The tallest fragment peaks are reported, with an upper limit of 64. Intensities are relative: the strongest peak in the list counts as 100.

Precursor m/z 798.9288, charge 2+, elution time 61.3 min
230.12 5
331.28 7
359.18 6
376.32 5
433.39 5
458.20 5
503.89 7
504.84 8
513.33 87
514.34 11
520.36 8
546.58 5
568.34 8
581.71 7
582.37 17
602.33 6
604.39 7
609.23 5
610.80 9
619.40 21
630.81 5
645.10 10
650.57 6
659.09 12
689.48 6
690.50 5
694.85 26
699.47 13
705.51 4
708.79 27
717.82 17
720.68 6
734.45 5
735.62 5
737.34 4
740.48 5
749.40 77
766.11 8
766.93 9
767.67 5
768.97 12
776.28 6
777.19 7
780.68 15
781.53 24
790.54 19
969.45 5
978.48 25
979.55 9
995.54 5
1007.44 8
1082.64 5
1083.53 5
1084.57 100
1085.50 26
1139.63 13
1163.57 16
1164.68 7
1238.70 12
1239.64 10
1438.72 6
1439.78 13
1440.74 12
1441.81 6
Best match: (tmt)-EVGSSSSDVSGK(tmt)
Est. probability: 0.99
Modified residues: a TMT 6/10/11-plex tag on the N-terminus and a TMT 6/10/11-plex tag on K12; Precursor mass error: +1.4 ppm; Matched intensity: 18%; Bonds covered: 11 of 11; Protein match: Calmodulin-regulated spectrin-associated protein 1 (CAMSAP1, Q5T5Y3); Species: Homo sapiens; Measured neutral mass: 1595.843 Da; Order not fixed by the main ion series: none
What each peak is:
m/z 331.28: a1
m/z 376.32: y1
m/z 433.39: y2
m/z 458.20: b2
m/z 520.36: y3
m/z 619.40: y4
m/z 689.48: b5
m/z 734.45: y5
m/z 776.28: b6
m/z 978.48: b8
m/z 979.55: b8 M+1
m/z 995.54: y8
m/z 1082.64: y9
m/z 1083.53: y9 M+1
m/z 1139.63: y10
m/z 1238.70: y11
m/z 1239.64: y11 M+1

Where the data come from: The sample material stems from Homo sapiens. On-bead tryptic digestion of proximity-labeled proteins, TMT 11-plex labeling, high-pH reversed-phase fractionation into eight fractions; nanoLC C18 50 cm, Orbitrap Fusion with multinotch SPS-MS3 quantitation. Digestion of the proteins employed trypsin. Setup: Orbitrap Fusion, CID. Fragments were measured at unit resolution, so match them within 0.5 m/z.